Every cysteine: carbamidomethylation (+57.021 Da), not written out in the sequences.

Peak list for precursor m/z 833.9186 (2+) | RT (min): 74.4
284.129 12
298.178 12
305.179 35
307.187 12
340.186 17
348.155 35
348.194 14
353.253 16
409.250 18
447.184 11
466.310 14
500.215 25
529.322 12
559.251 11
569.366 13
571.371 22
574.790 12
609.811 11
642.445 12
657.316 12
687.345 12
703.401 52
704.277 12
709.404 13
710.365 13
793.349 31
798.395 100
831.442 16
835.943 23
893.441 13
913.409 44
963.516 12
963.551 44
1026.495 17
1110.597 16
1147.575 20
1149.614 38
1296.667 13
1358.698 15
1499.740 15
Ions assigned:
- y_3 +SAK, 305.179
- y_7, 703.401
- y_9 +FL, 963.551
- y_11 +GE, 1149.614
- y_12 +F, 1296.667
- y_15^2+ +PN(deam)S, 798.395
- b_3 +APN(deam), 284.129
- b_7, 704.277
- b_5-H2O, 500.215
- internal-PN(deam)SF, 447.184
Possible identities:
- APN(deam)SFGEFLGELVSAK (0.85)
Modified residues: deamidation on N3 | Molecular formula: C76H115N17O25 | Theoretical neutral mass: 1665.8250 Da | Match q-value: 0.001 | Measured neutral mass: 1665.823 Da | Stretches of unproven order: P2-N3, G6-E7, F8-L9, G10-V13, S14-K16

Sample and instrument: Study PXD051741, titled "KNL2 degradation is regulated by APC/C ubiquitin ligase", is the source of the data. The biological source of the sample is Arabidopsis thaliana. Experimental condition: extract: IgG bead affinity purification, in-gel tryptic digest. The protease here was trypsin. The measurements were made on maXis.